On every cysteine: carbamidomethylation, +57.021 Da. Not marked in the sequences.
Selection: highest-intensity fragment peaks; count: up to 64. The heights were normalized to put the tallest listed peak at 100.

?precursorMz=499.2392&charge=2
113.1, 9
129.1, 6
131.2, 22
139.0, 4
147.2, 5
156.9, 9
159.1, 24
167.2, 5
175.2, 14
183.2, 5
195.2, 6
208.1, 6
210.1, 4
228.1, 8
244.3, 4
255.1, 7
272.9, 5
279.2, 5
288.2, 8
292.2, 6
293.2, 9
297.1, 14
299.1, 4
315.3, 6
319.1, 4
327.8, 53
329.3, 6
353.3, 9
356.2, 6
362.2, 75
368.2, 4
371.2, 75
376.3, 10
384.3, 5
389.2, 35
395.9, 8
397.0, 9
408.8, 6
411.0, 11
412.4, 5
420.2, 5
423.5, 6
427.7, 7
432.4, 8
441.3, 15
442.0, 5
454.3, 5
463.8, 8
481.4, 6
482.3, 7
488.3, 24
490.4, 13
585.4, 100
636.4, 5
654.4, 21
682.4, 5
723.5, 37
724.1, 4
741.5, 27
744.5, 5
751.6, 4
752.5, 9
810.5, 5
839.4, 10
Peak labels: 585.4 [y5] | 371.2 [y7-H3PO4++ or y3-H2O] | 327.8 [y6-H3PO4++] | 389.2 [y3] | 741.5 [y7-H3PO4] | 159.1 [b2] | 488.3 [y4] | 131.2 [a2] | 654.4 [y6-H3PO4] | 175.2 [y1] | 490.4 [prec-H2O++] | 839.4 [y7] | 752.5 [y6] | 293.2 [y5++] | 228.1 [b3-H2O] | 288.2 [y2] | 463.8 [y8++] | 315.3 [b4-H3PO4] | 420.2 [y7++]
Rank 1: ASSS[Phospho]PVTLR
P(correct): 98%
Modified residues: phosphorylation on S4; Elemental formula: C38H69N12O17P; Error: -0.3 ppm; Share of listed intensity explained: 55%; Bond coverage: 8 of 8; Source protein: Src-like-adapter (SLA, Q13239); Residues: 187-195; Measured neutral mass: 996.464 Da; Stretches of unproven order: none

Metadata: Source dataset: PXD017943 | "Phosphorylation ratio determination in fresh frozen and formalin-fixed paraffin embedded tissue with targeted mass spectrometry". Taxon: Homo sapiens. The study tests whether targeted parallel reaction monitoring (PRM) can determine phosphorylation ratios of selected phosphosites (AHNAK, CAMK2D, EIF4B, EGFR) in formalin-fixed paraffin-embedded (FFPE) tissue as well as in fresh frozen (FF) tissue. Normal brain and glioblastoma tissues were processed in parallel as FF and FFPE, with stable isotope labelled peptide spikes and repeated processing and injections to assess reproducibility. Sample details: material: fresh frozen brain tissue; clinical group: glioblastoma multiforme. MS/MS acquired on Orbitrap Fusion Lumos. Fragment m/z values are accurate only to about 0.5.